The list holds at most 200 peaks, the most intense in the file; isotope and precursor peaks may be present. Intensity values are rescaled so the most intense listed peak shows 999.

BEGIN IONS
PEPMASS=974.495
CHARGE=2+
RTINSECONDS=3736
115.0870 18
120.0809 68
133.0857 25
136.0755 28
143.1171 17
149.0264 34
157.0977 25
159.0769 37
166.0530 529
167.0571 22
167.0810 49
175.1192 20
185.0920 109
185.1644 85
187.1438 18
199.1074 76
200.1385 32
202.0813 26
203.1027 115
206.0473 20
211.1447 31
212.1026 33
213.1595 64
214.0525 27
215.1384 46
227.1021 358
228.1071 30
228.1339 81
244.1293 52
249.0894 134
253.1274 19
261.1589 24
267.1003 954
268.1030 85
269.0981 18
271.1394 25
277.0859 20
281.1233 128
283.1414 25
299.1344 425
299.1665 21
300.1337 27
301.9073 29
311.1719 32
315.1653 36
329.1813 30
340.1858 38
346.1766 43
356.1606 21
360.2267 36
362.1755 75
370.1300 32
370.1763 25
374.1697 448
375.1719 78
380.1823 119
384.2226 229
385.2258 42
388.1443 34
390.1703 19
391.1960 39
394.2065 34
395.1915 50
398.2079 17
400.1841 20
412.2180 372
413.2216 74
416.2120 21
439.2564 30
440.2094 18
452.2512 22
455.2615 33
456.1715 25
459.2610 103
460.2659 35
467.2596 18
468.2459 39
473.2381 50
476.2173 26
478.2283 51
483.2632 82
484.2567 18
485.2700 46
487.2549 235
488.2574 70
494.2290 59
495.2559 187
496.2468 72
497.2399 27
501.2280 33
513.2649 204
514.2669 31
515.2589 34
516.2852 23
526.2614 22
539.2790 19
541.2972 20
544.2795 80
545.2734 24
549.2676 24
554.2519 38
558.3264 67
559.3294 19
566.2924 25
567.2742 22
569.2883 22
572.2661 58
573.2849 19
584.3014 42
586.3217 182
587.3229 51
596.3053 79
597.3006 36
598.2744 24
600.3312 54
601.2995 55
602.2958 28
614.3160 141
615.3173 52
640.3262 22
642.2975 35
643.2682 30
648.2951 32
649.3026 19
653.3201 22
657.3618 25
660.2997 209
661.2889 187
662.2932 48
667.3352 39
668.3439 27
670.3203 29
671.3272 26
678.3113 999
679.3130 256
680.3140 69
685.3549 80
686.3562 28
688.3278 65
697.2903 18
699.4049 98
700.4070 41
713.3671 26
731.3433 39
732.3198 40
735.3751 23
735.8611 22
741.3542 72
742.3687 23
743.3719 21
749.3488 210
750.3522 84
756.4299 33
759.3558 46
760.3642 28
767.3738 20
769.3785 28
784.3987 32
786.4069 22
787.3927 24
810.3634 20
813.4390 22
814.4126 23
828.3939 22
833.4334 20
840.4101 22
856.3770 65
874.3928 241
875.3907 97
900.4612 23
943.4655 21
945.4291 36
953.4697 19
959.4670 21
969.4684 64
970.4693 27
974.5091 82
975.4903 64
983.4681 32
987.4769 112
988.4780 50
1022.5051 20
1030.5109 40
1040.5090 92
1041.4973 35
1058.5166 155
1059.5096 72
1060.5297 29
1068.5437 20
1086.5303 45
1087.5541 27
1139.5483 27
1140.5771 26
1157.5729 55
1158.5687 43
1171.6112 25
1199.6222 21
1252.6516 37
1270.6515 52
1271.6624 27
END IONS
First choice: VLPEFLGGSADLAPSNLTM[Oxidation] (99%)
PTMs: oxidation on M19; Chemical formula: C86H138N20O29S; Calculated mass: 1946.9659 Da; Intensity explained: 57%; Backbone bonds with an ion: 12 of 18; Peptide ends: one end was not made by the enzyme; Stretches of unproven order: V1-L2, P3-E4, S9-L12, P14-S15
Interpreted peaks:
- 120.0809: Imm-F
- 166.0530: y1
- 167.0571: y1 M+1
- 185.1644: a2
- 202.0813: internal-GGS
- 203.1027: y2-CH4SO
- 213.1595: b2
- 228.1339: internal-LGG
- 249.0894: y2-H2O
- 267.1003: y2
- 268.1030: y2 M+1
- 281.1233: internal-PSN-H2O
- 299.1344: internal-PSN
- 311.1719: internal-NLT-H2O
- 315.1653: internal-SNL
- 329.1813: internal-NLT
- 340.1858: internal-LPE
- 356.1606: internal-PEF-H2O
- 362.1755: y3-H2O
- 374.1697: internal-PEF
- 375.1719: internal-PEF M+1
- 380.1823: y3
- 412.2180: internal-PSNL
- 413.2216: internal-PSNL M+1
- 416.2120: internal-SNLT
- 439.2564: b4
- 476.2173: y4-H2O
- 487.2549: internal-LPEF
- 488.2574: internal-LPEF M+1
- 494.2290: y4
- 513.2649: internal-PSNLT
- 514.2669: internal-PSNLT M+1
- 544.2795: internal-PEFLG
- 558.3264: a5
- 559.3294: a5 M+1
- 586.3217: b5
- 587.3229: b5 M+1
- 601.2995: internal-PEFLGG
- 614.3160: y6-CH4SO
- 615.3173: y6-CH4SO M+1
- 660.2997: y6-H2O
- 661.2889: y6-NH3
- 662.2932: y6-NH3 M+1
- 678.3113: y6
- 679.3130: y6 M+1
- 680.3140: y6 M+2
- 685.3549: y7-CH4SO
- 686.3562: y7-CH4SO M+1
- 699.4049: b6
- 700.4070: b6 M+1
- 731.3433: y7-H2O
- 732.3198: y7-NH3
- 749.3488: y7
- 750.3522: y7 M+1
- 756.4299: b7
- 813.4390: b8
- 1068.5437: b11-H2O
- 1199.6222: b12
- 1252.6516: b13-H2O
- 1270.6515: b13
- 1271.6624: b13 M+1

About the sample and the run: Protein digestion was performed with trypsin. Fragmentation was carried out by HCD, with Q Exactive as the instrument.